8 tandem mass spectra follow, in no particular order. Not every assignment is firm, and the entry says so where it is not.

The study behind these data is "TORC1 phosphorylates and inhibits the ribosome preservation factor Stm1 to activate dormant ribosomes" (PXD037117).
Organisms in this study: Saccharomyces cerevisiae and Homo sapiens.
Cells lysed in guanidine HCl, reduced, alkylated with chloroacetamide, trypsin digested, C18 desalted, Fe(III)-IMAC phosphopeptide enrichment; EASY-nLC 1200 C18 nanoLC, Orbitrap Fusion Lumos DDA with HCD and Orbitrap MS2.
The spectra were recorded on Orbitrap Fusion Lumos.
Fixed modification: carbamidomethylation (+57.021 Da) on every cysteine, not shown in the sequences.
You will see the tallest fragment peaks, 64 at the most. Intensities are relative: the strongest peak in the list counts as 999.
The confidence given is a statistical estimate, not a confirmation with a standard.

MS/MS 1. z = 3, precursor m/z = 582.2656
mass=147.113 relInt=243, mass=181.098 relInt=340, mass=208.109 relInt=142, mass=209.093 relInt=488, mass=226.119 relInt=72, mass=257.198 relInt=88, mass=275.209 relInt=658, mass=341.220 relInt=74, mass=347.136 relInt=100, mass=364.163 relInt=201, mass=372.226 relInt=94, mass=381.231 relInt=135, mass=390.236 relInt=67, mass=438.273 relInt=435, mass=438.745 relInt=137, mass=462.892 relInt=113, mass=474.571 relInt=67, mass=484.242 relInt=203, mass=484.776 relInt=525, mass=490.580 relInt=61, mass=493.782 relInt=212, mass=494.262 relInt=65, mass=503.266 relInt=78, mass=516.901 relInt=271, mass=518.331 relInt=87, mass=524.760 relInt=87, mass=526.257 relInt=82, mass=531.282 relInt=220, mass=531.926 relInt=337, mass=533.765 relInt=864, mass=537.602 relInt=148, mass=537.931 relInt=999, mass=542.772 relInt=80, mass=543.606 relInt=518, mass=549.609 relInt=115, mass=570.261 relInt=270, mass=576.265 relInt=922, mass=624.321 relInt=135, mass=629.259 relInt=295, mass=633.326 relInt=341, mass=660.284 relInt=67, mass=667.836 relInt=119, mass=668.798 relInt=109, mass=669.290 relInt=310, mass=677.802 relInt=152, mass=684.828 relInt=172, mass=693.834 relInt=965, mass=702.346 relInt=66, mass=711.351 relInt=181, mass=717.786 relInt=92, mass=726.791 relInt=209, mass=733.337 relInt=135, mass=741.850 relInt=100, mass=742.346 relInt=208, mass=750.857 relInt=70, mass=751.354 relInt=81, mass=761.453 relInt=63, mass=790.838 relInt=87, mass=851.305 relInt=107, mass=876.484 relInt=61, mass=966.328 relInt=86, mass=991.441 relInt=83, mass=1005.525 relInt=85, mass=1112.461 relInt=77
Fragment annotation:
y1 +K	147.113
y2 +K	275.209
y3 +D	390.236
y4 +K	518.331
y6 +KD	761.453
y6++	381.231
y7 +D	876.484
y7++	438.745
y8 +E	1005.525
y8++	503.266
y10++ +PY	633.326
b2 +QP	226.119
y2-H2O	257.198
y3-H2O	372.226
y8-H2O++	494.262
y10-H2O++	624.321
y11-H3PO4++	667.836
y12-H3PO4++	711.351
b2-H2O	208.109
b2-NH3	209.093
b7-H2O	851.305
b8-H2O	966.328
b12-H2O++	726.791
b13-H3PO4++	750.857
b13-H2O++	790.838
precursor-H3PO4+++	549.609
precursor-H2O+++	576.265
b13-H3PO4++ isotope	751.354
Proposed sequence: QPSS[Phospho]PYEDKDKDKK [very likely, 95%]
Share of listed intensity explained: 36% | Cleavages seen: 9 of 13

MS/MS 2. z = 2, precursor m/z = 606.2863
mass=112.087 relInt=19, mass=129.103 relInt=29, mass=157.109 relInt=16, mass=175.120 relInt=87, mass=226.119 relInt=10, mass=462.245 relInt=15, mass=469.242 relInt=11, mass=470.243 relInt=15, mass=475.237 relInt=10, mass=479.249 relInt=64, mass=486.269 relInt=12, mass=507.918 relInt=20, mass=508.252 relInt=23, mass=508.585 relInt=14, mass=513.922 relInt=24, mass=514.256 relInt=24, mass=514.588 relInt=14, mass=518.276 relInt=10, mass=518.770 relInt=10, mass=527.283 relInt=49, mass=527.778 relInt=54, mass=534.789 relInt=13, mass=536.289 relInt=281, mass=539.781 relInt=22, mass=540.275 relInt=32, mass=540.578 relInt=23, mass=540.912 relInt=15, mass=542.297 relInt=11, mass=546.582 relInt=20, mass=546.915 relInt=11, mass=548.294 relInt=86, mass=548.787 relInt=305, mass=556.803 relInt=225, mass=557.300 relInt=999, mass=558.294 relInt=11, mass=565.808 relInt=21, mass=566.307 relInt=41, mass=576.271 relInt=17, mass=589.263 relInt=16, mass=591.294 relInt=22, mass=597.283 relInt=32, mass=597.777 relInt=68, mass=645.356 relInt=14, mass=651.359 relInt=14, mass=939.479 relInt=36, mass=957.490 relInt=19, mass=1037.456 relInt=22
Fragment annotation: nothing assigned
Proposed sequence: no confident match

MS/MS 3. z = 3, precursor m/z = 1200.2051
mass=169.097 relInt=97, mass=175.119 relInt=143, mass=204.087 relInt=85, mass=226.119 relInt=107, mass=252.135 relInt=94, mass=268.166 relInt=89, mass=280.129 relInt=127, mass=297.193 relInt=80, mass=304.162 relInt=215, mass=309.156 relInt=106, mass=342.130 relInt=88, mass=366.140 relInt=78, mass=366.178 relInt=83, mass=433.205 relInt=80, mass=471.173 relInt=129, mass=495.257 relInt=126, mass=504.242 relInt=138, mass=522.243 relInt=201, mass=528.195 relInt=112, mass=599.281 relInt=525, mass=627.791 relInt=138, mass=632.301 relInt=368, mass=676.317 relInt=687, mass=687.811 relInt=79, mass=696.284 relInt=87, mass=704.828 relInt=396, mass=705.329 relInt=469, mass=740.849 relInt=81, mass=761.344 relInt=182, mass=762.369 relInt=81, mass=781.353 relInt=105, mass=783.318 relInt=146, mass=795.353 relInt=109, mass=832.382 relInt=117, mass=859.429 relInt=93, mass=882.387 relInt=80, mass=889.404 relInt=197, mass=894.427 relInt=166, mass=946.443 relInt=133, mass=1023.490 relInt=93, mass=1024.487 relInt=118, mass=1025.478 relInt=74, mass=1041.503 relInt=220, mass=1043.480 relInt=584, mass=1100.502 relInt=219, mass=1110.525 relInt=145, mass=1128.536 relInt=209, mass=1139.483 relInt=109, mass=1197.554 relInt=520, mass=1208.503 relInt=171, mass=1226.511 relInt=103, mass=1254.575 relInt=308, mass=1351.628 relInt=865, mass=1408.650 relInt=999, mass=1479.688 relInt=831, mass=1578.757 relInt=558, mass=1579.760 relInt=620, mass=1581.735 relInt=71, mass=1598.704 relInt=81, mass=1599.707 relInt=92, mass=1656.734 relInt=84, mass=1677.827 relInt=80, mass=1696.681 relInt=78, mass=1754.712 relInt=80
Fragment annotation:
y1 +R	175.119
y2 +E	304.162
y3 +E	433.205
y4 +A	504.242
y6 +GA	632.301
y7 +E	761.344
y8 +A	832.382
y9 +G	889.404
y11 +PG	1043.480
y11++	522.243
y12 +G	1100.502
y13 +P	1197.554
y13++	599.281
y14 +G	1254.575
y14++	627.791
y15 +P	1351.628
y15++	676.317
y16 +G	1408.650
y16++	704.828
y17 +A	1479.688
y18 +V	1578.757
y19 +V	1677.827
b10	1139.483
b11 +S	1226.511
b15	1696.681
b3-H3PO4	280.129
b5-H3PO4	495.257
b8-H3PO4	781.353
b9-H3PO4	894.427
b10-H3PO4	1041.503
b11-H3PO4	1128.536
b11-H2O	1208.503
b15-H3PO4	1598.704
int. PA	169.097
int. GPA	226.119
int. PGP	252.135
int. PAV	268.166
int. GPGP	309.156
int. PDE	342.130
int. PGPGG	366.178
int. PDEE	471.173
int. PDEEG	528.195
y16++ isotope	705.329
y18 isotope	1579.760
b15-H3PO4 isotope	1599.707
Proposed sequence: [Acetyl]-AS[Phospho]PSKGNDLFSPDEEGPAVVAGPGPGPGGAEGAAEER [very likely, 85%]; or [Acetyl]-ASPS[Phospho]KGNDLFSPDEEGPAVVAGPGPGPGGAEGAAEER [long shot, 15%]
Share of listed intensity explained: 87% | Cleavages seen: 20 of 36

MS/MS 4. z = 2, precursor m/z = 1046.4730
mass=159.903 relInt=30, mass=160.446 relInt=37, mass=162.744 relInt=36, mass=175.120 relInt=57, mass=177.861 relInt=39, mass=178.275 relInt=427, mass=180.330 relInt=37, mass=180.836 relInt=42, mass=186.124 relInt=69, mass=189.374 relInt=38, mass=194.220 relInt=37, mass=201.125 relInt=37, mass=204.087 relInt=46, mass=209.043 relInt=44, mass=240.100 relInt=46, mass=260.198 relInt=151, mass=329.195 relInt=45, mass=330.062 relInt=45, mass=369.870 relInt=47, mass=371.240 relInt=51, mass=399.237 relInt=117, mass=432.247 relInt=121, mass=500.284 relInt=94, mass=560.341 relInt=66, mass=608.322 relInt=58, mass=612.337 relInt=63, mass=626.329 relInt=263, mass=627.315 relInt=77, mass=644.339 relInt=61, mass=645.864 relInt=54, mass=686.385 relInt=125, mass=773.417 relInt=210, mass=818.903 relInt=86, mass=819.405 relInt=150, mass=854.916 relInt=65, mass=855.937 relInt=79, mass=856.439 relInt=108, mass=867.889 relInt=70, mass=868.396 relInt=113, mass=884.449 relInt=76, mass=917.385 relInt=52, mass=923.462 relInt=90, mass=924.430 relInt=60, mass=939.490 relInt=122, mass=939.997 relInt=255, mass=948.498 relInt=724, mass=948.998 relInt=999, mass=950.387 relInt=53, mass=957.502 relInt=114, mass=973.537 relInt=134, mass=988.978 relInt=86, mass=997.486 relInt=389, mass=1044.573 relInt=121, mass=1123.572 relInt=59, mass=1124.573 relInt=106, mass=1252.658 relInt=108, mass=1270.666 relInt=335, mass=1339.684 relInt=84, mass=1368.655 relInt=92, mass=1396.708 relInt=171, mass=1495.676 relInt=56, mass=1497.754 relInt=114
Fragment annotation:
y2 +LK	260.198
y4 +GD	432.247
y5 +K	560.341
y13	1368.655
b2 +GK	186.124
b5 +GGV	399.237
b6 +T	500.284
y7-H3PO4	686.385
y8-H3PO4	773.417
y10-H3PO4	973.537
y11-H3PO4	1044.573
y13-H3PO4	1270.666
b8-H3PO4	626.329
b11-H3PO4	923.462
b13-H3PO4	1123.572
b19-H3PO4++	867.889
b20-H3PO4++	924.430
a5	371.240
precursor-H3PO4++	997.486
b19-H3PO4++ isotope	868.396
Proposed sequence: GKGGVTGS[Phospho]PEASISGS[Phospho]KGDLK [likely, 75%]; or GKGGVTGS[Phospho]PEASIS[Phospho]GSKGDLK [long shot, 20%]

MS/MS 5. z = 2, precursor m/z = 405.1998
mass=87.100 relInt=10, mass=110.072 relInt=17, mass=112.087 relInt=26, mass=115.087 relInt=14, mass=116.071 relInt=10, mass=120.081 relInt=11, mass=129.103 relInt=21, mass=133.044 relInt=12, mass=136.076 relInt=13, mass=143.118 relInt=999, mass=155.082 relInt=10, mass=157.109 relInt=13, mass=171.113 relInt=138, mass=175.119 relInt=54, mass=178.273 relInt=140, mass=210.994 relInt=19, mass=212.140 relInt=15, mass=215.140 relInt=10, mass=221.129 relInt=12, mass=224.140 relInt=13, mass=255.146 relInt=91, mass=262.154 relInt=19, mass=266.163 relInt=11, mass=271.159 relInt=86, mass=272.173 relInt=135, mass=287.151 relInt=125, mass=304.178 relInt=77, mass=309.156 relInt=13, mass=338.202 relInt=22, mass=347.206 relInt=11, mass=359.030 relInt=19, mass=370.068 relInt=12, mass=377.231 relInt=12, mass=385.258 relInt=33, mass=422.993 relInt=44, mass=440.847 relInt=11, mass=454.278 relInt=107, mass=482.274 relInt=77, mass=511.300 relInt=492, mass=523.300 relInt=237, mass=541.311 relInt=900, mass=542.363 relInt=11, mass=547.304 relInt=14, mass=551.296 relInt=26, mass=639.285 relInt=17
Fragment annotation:
y1 +R	175.119
y2 +P	272.173
y3 +L	385.258
y5 +SS[Phospho]	639.285
b2 +GI	171.113
y1-H2O	157.109
y2-NH3	255.146
y4-H3PO4	454.278
y5-H3PO4	541.311
y5-H3PO4++	271.159
a2	143.118
Imm-R-NH3	112.087
Proposed sequence: GISS[Phospho]LPR [likely, 80%]; or GIS[Phospho]SLPR [long shot, 20%]

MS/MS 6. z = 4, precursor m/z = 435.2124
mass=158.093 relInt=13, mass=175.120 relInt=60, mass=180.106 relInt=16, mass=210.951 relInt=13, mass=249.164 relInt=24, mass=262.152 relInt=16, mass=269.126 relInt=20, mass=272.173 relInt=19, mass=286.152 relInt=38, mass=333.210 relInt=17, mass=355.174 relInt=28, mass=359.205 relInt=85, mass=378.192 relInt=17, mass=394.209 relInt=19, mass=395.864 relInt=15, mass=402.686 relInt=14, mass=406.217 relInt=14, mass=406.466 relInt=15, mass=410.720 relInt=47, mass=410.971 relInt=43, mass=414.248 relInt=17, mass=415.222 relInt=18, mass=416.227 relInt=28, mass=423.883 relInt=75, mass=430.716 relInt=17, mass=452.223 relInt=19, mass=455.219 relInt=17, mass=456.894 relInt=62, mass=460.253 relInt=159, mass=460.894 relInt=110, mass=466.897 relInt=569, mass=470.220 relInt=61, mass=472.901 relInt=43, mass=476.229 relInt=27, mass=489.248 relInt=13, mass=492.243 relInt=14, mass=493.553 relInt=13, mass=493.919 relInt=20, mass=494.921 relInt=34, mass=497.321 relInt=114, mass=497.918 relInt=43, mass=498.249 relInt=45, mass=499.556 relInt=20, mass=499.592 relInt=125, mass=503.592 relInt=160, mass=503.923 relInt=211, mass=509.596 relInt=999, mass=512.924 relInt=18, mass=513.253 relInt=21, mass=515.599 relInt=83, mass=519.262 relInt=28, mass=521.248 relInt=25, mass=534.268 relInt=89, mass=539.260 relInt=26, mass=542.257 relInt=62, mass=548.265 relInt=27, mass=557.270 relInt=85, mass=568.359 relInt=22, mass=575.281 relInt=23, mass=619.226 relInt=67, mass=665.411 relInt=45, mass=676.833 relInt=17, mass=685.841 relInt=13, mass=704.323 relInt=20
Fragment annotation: nothing assigned
Proposed sequence: no peptide assigned

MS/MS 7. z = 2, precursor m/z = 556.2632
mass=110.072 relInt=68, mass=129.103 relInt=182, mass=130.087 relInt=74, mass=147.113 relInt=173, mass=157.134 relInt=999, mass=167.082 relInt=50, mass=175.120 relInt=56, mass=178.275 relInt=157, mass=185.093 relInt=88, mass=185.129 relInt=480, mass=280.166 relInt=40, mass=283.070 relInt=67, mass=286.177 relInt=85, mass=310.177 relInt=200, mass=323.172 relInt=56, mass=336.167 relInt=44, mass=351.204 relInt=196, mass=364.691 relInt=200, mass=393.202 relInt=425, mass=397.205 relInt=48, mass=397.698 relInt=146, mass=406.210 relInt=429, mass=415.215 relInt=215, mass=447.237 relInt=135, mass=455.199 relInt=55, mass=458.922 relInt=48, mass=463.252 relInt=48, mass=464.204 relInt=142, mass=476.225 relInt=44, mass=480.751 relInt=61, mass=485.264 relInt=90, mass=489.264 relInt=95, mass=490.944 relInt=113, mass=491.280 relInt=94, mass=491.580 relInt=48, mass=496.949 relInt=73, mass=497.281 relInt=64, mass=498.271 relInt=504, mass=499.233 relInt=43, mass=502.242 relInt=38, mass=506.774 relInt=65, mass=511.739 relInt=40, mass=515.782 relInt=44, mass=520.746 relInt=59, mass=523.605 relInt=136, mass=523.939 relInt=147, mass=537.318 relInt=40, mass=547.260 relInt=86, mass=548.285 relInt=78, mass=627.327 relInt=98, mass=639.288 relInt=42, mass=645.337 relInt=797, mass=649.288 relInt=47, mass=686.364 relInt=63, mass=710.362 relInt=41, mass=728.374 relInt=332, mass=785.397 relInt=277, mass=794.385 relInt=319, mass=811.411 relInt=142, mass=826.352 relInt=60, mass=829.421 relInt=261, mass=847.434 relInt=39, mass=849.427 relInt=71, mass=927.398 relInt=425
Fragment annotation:
y1 +K	147.113
y2 +Y	310.177
y3 +H	447.237
y4 +T	548.285
y5 +P	645.337
y5++	323.172
y6 +T[Phospho]	826.352
y7 +T	927.398
y7++	464.204
y8++ +L	520.746
b2 +AL	185.129
b3 +T	286.177
y1-H2O	129.103
y1-NH3	130.087
y5-H2O	627.327
y6-H3PO4	728.374
y6-H3PO4++	364.691
y7-H3PO4	829.421
y7-H3PO4++	415.215
y7-H2O++	455.199
y8-H2O++	511.739
a2	157.134
precursor-H2O++	547.260
int. TT[Phospho]	283.070
int. PTH	336.167
int. PTHY	499.233
Imm-H	110.072
Proposed sequence: ALTT[Phospho]PTHYK [near certain, 99%]
Share of listed intensity explained: 55% | Cleavages seen: 8 of 8

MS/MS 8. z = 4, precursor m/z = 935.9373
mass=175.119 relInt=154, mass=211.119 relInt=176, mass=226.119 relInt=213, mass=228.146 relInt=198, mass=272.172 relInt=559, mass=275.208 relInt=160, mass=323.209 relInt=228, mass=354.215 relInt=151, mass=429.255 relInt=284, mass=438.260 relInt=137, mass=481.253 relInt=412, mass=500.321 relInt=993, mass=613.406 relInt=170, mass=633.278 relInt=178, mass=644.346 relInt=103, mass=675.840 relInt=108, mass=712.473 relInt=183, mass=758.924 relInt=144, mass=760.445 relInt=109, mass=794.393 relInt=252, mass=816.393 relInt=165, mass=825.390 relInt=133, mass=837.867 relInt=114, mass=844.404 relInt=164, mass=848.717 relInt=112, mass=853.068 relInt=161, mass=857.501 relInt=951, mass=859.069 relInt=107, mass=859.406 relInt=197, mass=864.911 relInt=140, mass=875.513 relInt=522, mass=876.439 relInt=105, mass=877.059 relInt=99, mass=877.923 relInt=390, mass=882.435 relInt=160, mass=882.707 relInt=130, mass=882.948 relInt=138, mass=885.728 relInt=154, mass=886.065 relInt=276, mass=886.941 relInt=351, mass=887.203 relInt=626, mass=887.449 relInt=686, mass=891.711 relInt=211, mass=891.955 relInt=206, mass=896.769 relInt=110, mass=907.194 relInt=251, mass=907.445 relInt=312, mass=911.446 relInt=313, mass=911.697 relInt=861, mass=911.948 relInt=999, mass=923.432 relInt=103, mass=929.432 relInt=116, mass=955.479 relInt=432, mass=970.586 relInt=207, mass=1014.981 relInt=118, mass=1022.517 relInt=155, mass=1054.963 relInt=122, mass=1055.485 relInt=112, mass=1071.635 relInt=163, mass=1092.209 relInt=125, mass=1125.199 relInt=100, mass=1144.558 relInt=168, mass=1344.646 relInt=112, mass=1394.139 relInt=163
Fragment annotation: nothing assigned
Proposed sequence: unassigned